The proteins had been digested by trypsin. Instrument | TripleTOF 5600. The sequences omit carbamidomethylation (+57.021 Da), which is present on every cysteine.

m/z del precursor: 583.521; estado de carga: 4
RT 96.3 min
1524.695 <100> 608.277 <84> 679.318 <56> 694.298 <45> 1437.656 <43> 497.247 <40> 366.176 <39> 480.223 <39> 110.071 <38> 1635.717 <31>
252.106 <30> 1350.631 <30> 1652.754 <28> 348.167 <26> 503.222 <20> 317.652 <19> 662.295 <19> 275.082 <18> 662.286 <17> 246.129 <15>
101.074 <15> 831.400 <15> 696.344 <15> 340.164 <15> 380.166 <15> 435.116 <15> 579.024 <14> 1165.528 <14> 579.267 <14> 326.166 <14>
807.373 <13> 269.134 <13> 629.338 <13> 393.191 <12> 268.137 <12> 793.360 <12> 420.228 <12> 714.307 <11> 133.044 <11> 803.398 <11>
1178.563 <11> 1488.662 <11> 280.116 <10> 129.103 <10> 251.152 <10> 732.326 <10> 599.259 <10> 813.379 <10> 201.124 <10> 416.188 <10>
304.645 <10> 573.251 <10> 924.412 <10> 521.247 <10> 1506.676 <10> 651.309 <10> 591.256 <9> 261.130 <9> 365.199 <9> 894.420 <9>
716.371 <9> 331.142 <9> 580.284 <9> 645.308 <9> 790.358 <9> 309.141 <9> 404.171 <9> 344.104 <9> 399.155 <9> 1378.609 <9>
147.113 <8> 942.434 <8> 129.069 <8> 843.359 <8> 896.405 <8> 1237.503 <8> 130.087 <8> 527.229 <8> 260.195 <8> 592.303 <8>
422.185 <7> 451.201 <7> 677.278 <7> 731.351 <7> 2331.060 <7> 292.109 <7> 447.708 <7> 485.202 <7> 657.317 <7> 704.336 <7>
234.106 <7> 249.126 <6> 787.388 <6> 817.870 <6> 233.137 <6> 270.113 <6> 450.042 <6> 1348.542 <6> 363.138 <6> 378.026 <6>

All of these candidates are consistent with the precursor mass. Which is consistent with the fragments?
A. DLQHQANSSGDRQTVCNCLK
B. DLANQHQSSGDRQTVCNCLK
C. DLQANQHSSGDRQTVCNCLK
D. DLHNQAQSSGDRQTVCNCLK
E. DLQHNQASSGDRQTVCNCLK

Answer: D
Matched b and y ion counts: 12 for A, 15 for B, 12 for C, 19 for D and 14 for E.

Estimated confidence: 99%
Assigned peaks: y13 1524.695; b5 608.277; b6 679.318; y5 694.298; b13 1437.656; b3 366.176; b4 480.223; imm H 110.071; y14-NH3 1635.717; y11 1350.631; y14 1652.754; b3-H2O 348.167; y8-NH3²⁺ 503.222; int CN 275.082; b6-NH3 662.286; b6²⁺ 340.164; int CNC 435.116; prec-H2O⁴⁺ 579.024; prec-NH3⁴⁺ 579.267; b7 807.373; y6 793.360; y3 420.228; imm C(cam) 133.044; y9 1178.563; y1-H2O 129.103; int LH 251.152; a2 201.124; int SGDR 416.188; b5²⁺ 304.645; y13-H2O 1506.676; b5-NH3 591.256; b8 894.420; a5 580.284; b7-NH3 790.358; y1 147.113; y1-NH3 130.087; y2 260.195; y5-NH3 677.278; prec 2331.060; b8²⁺ 447.708; y14-H2O²⁺ 817.870